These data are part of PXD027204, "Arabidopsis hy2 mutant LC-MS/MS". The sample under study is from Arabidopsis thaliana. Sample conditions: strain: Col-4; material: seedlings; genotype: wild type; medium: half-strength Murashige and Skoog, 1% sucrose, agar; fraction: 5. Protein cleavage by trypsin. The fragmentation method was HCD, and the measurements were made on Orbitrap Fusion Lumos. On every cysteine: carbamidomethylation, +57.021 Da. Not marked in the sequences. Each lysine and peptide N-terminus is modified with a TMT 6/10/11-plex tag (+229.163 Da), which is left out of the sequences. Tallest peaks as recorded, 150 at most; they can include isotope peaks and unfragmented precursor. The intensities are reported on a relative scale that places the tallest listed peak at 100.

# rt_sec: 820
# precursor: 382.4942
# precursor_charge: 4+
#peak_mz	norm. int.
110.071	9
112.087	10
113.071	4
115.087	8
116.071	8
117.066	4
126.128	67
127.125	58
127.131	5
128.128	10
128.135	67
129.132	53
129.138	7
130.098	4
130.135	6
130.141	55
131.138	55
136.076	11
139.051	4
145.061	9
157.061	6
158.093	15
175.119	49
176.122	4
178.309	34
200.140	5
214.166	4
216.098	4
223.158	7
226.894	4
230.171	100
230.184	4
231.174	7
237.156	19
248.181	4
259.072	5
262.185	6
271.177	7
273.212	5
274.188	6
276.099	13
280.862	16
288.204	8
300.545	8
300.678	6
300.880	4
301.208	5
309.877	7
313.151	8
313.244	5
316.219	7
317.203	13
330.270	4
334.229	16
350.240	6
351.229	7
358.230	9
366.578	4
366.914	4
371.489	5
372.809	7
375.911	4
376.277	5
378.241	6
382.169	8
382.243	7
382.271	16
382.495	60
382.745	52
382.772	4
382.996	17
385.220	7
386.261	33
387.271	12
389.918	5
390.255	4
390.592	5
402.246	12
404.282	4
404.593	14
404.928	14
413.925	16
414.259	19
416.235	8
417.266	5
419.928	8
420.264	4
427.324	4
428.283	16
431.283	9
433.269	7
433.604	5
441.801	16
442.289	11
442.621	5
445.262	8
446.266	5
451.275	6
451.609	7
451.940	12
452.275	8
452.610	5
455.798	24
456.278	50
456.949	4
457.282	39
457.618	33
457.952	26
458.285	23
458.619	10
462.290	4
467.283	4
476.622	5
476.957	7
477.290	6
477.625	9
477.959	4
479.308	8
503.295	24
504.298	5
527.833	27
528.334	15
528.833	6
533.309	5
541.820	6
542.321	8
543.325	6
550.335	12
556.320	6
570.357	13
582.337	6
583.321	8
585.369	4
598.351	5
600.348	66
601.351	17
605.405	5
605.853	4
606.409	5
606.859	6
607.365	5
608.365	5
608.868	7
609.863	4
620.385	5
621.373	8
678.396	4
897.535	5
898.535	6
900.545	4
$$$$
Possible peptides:
1. SRPKPTNLR: 0.99
Mods: only the fixed ones
Molecular formula: C61[13C]8H121N19[15N]2O17
Intensity explained: 56%
Bond coverage: 8 of 8
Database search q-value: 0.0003
Explained peaks:
175.119 → y1
288.204 → y2
402.246 → y3
503.295 → y4
600.348 → y5
300.678 → y5^2
479.308 → y6^2
527.833 → y7^2
317.203 → b1
237.156 → b2^2
570.357 → b3
309.877 → b4^3
375.911 → b6^3
620.385 → b7^2
413.925 → b7^3
158.093 → y1-NH3
271.177 → y2-NH3
385.220 → y3-NH3
582.337 → y5-H2O
583.321 → y5-NH3
456.278 → b2-NH3
455.798 → b4-NH3^2
378.241 → p-NH3^4
382.495 → p^4
313.151 → internal PTN
112.087 → Imm-R-NH3
230.171 → whole tag
126.128 → reporter
127.125 → reporter
127.131 → reporter
128.128 → reporter
128.135 → reporter
129.132 → reporter
129.138 → reporter
130.135 → reporter
130.141 → reporter
131.138 → reporter
176.122 → y1 iso1
231.174 → whole tag iso1
382.745 → p^4 iso1
382.996 → p^4 iso2
414.259 → b7^3 iso1
504.298 → y4 iso1
528.334 → y7^2 iso1
528.833 → y7^2 iso2
601.351 → y5 iso1